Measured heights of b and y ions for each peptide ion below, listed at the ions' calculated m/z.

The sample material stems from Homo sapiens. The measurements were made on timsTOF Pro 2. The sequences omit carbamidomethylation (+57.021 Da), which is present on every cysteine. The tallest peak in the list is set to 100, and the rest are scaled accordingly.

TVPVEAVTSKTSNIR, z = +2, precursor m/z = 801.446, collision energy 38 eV
[298.176,100] b3
[590.326,95] y5
[597.324,66] b6
[696.393,63] b7
[718.421,51] y6
[805.453,100] y7
[906.500,79] y8
[1005.569,67] y9
[1076.606,61] y10
[1205.648,66] y11
[1304.717,13] y12
[1401.770,16] y13

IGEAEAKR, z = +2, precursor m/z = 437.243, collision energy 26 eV
[300.155,31] b3
[303.214,21] y2
[374.251,19] y3
[503.294,55] y4
[574.331,29] y5
[699.367,10] b7
[703.373,38] y6
[760.395,100] y7

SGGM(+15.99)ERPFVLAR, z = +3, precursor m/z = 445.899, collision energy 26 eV
[246.156,8] y2
[359.240,17] y3
[366.161,12] b7++
[429.769,16] y7++
[458.309,16] y4
[494.290,19] y8++
[567.808,22] y9++
[596.319,69] y10++
[605.377,17] y5
[624.830,100] y11++
[634.261,8] b6
[702.430,37] y6
[858.531,16] y7
[878.383,13] b8
[977.451,14] b9

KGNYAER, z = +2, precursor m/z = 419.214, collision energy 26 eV
[300.167,3] b3
[304.162,6] y2
[375.199,8] y3
[463.230,3] b4
[534.267,6] b5
[538.262,11] y4
[652.305,12] y5
[663.310,3] b6
[709.326,100] y6